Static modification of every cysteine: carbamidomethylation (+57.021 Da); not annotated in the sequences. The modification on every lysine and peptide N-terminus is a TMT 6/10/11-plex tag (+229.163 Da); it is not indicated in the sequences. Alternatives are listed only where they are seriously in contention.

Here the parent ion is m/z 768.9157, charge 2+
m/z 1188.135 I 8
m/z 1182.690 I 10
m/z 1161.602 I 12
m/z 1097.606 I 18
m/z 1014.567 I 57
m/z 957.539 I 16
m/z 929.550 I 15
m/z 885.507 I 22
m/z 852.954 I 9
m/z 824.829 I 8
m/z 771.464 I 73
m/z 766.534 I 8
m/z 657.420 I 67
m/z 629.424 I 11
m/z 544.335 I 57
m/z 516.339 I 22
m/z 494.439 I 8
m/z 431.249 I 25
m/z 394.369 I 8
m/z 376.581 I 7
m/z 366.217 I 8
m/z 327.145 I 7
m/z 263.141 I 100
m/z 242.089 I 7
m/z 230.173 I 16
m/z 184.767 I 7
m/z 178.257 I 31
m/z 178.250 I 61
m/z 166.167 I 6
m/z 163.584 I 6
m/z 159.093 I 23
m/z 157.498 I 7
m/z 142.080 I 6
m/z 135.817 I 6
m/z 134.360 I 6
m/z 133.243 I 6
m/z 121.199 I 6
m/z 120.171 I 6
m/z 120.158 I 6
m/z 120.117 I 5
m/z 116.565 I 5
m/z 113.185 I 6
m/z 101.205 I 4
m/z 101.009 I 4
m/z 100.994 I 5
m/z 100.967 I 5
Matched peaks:
y2	263.141
b2	431.249
b3	544.335
b4	657.420
b5	771.464
b6	957.539
b7	1014.567
b8	1161.602
b8-CH4SO	1097.606
a3	516.339
a4	629.424
a6	929.550
imm W	159.093
intact tag	230.173
Best hit: SNLINWGM(+15.99)LPF
Probability correct: 0.99
Also possible: none close
Formula: C69[13C]4H110N15[15N]O18S
Mass error: +10.4 ppm
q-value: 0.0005
Protein match: Aconitate hydratase domain protein (Dhaf_1133, B8FZW9)
Residues: 701-711
Species: Desulfitobacterium hafniense
Peptide ends: one end was not made by the enzyme

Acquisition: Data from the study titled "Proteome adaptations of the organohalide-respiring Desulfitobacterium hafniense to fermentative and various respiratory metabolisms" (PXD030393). The sample was taken from Desulfitobacterium hafniense DCB-2. Sample details: strain: DCB-2; material: cells; extract: OFF-Gel peptide fraction; fraction: 07. Enzyme: trypsin. For these measurements the instrument was Orbitrap Fusion Lumos and fragmentation was done by HCD.